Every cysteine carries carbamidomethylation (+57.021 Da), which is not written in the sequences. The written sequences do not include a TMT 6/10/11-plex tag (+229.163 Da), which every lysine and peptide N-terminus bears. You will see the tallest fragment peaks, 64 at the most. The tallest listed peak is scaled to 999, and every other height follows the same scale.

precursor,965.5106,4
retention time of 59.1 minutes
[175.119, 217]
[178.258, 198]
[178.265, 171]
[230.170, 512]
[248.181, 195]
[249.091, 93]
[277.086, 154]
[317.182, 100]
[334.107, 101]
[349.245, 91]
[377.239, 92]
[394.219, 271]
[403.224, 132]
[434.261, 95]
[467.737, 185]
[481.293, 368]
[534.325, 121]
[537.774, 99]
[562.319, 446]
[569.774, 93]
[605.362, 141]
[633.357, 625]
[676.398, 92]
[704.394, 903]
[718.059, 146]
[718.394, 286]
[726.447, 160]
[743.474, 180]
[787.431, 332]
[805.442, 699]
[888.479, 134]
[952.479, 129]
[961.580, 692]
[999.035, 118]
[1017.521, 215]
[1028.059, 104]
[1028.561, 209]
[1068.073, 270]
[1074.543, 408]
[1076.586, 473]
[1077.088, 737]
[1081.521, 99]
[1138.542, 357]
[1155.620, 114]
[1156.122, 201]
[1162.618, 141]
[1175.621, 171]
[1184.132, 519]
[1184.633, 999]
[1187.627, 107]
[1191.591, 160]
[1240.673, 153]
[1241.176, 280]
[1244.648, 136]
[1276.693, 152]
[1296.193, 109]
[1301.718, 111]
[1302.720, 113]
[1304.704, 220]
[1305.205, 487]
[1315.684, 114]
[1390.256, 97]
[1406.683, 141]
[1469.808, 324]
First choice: FGQAATM(+15.99)EGIGAIGGTPPAFNRPAPGADFAPNKR
ID confidence: 99%
PTMs: oxidation on M7 | Chemical formula: C166[13C]8H270N46[15N]2O49S | Calculated monoisotopic mass: 3858.0041 Da | Precursor mass error: +2.4 ppm | Backbone bonds with an ion: 20 of 33 | Source protein: Non-POU domain-containing octamer-binding protein (Nono, A0A8C2L8F1) | Protein's organism: Cricetulus griseus | Neutral mass: 3858.013 Da | Order taken from the database: G11-A12, G15-T16, P18-R22, P23-A24, P25-D28, F29-A30, P31-K33
Fragment ions:
- 175.119: y1
- 230.170: intact tag
- 249.091: internal TM(+15.99)
- 277.086: internal M(+15.99)E
- 334.107: internal M(+15.99)EG
- 349.245: a1
- 377.239: b1
- 434.261: b2
- 481.293: y6++
- 534.325: a3
- 562.319: b3
- 605.362: a4
- 633.357: b4
- 676.398: a5
- 704.394: b5
- 718.059: y18+++
- 718.394: y18+++ isotope
- 726.447: y4-NH3
- 743.474: y4
- 787.431: b6-H2O
- 805.442: b6
- 888.479: b7-CH4SO
- 952.479: b7
- 961.580: y6
- 1017.521: b8-CH4SO
- 1028.059: y17++
- 1028.561: y17++ isotope
- 1068.073: y18-NH3++
- 1074.543: b9-CH4SO
- 1081.521: b8
- 1138.542: b9
- 1155.620: y20++
- 1156.122: y20++ isotope
- 1175.621: y21-NH3++
- 1184.132: y21++
- 1184.633: y21++ isotope
- 1187.627: b10-CH4SO
- 1240.673: y22++
- 1241.176: y22++ isotope
- 1244.648: b11-CH4SO
- 1296.193: y24-NH3++
- 1301.718: y10
- 1302.720: y10 isotope
- 1304.704: y24++
- 1305.205: y24++ isotope
- 1315.684: b12-CH4SO
- 1469.808: y12

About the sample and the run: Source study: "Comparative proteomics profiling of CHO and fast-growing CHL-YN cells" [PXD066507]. The sample under study is from Cricetulus griseus. Recorded for this sample: tmt channels: CHO-K1-IgG cells, CHL-YN-IgG cells, lung tissue (triplicates); fraction: 24. Proteolysis was carried out with trypsin. Data were collected with HCD fragmentation on Orbitrap Fusion Lumos.